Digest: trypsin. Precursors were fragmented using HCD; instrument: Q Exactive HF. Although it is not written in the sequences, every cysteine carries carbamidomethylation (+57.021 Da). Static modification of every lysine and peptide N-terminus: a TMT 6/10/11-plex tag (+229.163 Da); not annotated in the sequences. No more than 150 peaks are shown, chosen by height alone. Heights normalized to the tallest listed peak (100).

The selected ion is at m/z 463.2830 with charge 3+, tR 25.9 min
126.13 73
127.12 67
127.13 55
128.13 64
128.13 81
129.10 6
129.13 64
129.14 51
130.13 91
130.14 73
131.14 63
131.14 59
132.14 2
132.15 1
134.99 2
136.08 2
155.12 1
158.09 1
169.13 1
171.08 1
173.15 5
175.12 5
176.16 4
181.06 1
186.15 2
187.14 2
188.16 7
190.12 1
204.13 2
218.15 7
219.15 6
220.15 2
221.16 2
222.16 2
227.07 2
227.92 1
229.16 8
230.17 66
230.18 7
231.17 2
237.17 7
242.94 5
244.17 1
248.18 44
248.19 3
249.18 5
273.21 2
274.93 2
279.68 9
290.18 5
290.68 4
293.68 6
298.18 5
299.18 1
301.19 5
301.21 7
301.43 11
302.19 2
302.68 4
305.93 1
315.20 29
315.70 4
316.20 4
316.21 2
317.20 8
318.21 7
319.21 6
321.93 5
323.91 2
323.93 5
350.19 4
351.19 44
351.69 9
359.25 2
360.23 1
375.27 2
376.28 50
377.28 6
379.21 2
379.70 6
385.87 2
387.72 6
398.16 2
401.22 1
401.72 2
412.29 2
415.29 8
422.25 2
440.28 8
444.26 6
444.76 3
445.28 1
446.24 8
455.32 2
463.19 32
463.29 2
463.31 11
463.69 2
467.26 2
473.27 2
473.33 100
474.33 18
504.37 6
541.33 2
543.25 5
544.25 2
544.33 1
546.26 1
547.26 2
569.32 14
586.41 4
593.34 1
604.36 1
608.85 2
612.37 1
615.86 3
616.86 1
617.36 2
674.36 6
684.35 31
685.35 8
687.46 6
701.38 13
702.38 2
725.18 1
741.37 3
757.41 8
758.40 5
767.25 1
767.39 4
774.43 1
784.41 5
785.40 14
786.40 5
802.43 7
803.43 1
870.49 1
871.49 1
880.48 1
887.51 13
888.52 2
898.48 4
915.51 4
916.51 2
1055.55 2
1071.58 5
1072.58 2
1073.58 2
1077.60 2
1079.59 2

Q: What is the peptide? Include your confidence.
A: {"AREDTLPK": 0.99}

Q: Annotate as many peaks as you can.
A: y(2) (473.33), tag reporter (130.13), tag reporter (128.13), tag reporter (130.14), tag reporter (126.13), tag reporter (127.12), tag ion (230.17), tag reporter (128.13), tag reporter (129.13), tag reporter (131.14), tag reporter (131.14), tag reporter (127.13), tag reporter (129.14), y(1) (376.28), b(4) 2+ (351.19), b(4)-NH3 (684.35), y(2) isotope (474.33), b(5)-NH3 (785.40), b(3)-NH3 (569.32), b(4) (701.38), a(6) (887.51), b(4) 2+ isotope (351.69), b(4)-NH3 isotope (685.35), b(2)-NH3 (440.28), b(2) 2+ (229.16), b(1) (301.21), y(2) 2+ (237.17), b(5) (802.43), y(1) isotope (377.28), b(3) 2+ (293.68), y(4) (687.46), b(5)-H2O (784.41), b(5)-NH3 isotope (786.40), b(6) (915.51), y(3) (586.41), b(6)-NH3 (898.48), a(6) isotope (888.52), tag ion isotope (231.17), y(1)-NH3 (359.25), b(4) isotope (702.38), a(1) (273.21), tag reporter isotope (132.14), b(6) isotope (916.51), b(5) 2+ (401.72), y(2)-H2O (455.32), b(5) isotope (803.43), tag reporter isotope (132.15), a(5) (774.43)

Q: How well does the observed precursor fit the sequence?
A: That is an error of +2.5 ppm, since the calculated m/z is 463.2818.

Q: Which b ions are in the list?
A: b1, b2, b3, b4, b5 and b6.